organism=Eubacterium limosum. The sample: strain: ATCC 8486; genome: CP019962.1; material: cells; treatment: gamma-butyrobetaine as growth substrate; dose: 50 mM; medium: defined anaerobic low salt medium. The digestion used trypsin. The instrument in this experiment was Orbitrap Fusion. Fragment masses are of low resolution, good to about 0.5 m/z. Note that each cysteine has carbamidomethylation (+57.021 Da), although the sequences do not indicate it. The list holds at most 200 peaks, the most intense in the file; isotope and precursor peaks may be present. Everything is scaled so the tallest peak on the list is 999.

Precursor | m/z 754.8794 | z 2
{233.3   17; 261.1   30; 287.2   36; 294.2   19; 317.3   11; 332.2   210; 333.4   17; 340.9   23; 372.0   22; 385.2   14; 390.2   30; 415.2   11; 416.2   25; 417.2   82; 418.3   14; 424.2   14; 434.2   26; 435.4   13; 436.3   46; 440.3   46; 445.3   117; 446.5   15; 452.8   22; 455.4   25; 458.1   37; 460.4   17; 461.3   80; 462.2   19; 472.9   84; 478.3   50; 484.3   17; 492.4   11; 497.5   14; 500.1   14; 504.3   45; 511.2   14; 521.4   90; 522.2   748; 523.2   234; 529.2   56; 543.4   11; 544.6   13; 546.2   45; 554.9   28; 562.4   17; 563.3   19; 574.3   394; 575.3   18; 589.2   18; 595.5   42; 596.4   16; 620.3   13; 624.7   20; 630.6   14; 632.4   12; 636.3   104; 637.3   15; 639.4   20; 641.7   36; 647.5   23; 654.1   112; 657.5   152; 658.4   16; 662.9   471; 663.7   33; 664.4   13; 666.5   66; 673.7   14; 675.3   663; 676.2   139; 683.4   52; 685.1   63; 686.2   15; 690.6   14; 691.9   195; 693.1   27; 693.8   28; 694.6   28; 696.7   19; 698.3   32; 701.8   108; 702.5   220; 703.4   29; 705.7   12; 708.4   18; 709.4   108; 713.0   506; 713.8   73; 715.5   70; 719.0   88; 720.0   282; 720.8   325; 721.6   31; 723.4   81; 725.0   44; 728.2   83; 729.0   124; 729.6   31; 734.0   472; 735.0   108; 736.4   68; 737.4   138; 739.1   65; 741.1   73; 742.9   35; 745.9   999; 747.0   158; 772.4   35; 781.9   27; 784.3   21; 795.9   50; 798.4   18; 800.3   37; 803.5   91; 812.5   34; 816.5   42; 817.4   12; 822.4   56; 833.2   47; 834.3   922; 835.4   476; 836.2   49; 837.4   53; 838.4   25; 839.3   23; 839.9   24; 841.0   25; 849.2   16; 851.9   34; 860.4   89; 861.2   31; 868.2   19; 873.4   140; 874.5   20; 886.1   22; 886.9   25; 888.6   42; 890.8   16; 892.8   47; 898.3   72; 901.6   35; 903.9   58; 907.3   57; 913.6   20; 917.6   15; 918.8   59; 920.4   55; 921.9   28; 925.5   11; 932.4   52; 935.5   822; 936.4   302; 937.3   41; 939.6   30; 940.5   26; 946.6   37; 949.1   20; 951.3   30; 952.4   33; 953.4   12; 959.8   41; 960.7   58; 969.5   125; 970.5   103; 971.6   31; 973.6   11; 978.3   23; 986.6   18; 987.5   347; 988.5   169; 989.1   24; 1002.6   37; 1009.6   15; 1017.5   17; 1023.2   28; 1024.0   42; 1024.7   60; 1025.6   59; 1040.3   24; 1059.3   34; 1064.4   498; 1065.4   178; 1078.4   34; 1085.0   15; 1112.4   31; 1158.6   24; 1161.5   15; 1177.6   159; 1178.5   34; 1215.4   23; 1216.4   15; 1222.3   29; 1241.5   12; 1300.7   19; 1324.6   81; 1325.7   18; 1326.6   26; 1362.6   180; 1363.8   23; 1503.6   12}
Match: AIFIETPTNPM(ox)MK, toss-up, 60% or AIFIETPTNPMM(ox)K, long shot, 35%
Too few site-determining ions to place the modification firmly.
Measured neutral mass: 1507.744 Da
Interpreted peaks for the first candidate: 522.2 -> y4 | 636.3 -> y5 | 737.4 -> y6 | 834.3 -> y7 | 935.5 -> y8 | 1064.4 -> y9 | 1177.6 -> y10 | 1324.6 -> y11 | 662.9 -> y11^2 | 332.2 -> b3 | 445.3 -> b4 | 574.3 -> b5 | 675.3 -> b6 | 772.4 -> b7 | 873.4 -> b8 | 987.5 -> b9 | 1362.6 -> b12 | 261.1 -> y2-17 | 969.5 -> b9-18 | 417.2 -> a4 | 745.9 -> p-18^2 | 523.2 -> y4 isotope | 575.3 -> b5 isotope | 637.3 -> y5 isotope | 676.2 -> b6 isotope | 835.4 -> y7 isotope | 874.5 -> b8 isotope | 936.4 -> y8 isotope | 988.5 -> b9 isotope | 1065.4 -> y9 isotope | 1178.5 -> y10 isotope | 1325.7 -> y11 isotope